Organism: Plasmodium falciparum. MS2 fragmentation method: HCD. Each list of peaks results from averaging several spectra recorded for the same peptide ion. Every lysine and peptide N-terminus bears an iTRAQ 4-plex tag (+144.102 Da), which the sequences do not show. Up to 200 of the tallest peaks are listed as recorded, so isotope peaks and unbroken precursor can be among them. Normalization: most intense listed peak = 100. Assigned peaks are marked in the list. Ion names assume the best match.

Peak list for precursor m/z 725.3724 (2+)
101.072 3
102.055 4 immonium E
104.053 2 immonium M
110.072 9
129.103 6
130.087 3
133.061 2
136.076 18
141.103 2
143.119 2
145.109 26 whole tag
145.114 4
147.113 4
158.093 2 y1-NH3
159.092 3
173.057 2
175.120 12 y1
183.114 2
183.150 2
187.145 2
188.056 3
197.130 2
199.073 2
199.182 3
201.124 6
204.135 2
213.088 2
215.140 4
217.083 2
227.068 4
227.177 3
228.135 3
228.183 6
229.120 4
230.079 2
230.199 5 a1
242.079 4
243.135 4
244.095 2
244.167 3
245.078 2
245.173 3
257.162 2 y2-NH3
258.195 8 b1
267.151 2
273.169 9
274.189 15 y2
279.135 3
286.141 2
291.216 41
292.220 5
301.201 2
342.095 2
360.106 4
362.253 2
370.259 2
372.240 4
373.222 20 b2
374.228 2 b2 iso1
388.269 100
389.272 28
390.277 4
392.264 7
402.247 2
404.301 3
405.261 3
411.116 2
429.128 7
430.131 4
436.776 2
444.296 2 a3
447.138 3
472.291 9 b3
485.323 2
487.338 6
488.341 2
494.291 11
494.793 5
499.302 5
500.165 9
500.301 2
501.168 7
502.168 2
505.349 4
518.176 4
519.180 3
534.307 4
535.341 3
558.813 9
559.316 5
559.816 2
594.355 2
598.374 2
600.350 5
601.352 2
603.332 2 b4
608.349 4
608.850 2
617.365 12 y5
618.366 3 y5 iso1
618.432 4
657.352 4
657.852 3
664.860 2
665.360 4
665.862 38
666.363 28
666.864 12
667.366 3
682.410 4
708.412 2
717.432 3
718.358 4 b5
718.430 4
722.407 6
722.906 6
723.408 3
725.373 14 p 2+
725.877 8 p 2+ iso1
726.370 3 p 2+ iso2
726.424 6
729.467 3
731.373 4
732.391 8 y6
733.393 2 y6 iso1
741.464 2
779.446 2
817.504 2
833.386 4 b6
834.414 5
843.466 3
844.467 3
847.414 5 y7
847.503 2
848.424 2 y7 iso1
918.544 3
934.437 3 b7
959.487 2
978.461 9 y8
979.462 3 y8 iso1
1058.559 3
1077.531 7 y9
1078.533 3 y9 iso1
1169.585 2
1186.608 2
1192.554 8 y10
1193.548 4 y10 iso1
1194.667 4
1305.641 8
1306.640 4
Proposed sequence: LDVMDDTIEVR (prob. 99%)
Modifications: only the fixed ones | Explained intensity: 24% | Bonds covered: 9 of 10 | Residues whose order the peaks leave open: I8-E9